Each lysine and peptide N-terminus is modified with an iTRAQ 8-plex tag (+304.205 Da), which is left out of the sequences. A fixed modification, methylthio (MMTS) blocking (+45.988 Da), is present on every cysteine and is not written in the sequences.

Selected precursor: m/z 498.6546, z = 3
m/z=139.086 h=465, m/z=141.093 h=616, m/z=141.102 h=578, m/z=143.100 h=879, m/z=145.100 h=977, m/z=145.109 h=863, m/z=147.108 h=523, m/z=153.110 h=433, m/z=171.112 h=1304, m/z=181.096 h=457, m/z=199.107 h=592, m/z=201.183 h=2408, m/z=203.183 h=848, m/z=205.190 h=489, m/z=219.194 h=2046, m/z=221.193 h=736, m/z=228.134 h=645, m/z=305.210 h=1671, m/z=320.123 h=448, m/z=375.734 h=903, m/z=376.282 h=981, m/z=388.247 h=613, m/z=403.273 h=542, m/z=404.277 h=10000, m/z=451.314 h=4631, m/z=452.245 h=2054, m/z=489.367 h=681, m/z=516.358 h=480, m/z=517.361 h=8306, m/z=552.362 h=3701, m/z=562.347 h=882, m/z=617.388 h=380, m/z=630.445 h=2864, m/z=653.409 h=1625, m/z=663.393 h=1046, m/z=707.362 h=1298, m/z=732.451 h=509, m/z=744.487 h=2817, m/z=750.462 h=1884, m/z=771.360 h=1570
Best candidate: VIINPTTK 99%
Molecular formula: C54[13C]14H120N16[15N]2O18
Error: -1.2 ppm
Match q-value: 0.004
Precursor neutral mass: 1492.942 Da
Termini: one end was not made by the enzyme
Matched peaks: 404.277 [b1]; 517.361 [b2]; 451.314 [y1]; 552.362 [y2]; 630.445 [b3]; 744.487 [b4]; 750.462 [y4]; 305.210 [intact tag]; 653.409 [y3]; 171.112 [internal-PT-CO]; 376.282 [a1]; 375.734 [y4++]; 489.367 [a2]; 228.134 [internal-IN]; 199.107 [internal-PT]; 732.451 [y4-H2O]; 181.096 [internal-PT-H2O]

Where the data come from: The sample was prepared from Triticum aestivum. Near-isogenic wheat lines differing at the drought tolerance QTL qDSI.4B.1 on chromosome 4BS (tolerant versus susceptible isolines) were grown under well-watered or drought stress conditions, and flag leaves were sampled 7 days after anthesis. Leaf proteomes were compared by iTRAQ 8-plex labelling to find proteins behind the tolerance, with three biological replicates. The sample: strain: near-isogenic line pair qDSI.4B.1-8; material: flag leaf; time: 7 days after anthesis; fraction: 8. The sample was digested using trypsin. Instrument used: Q Exactive HF.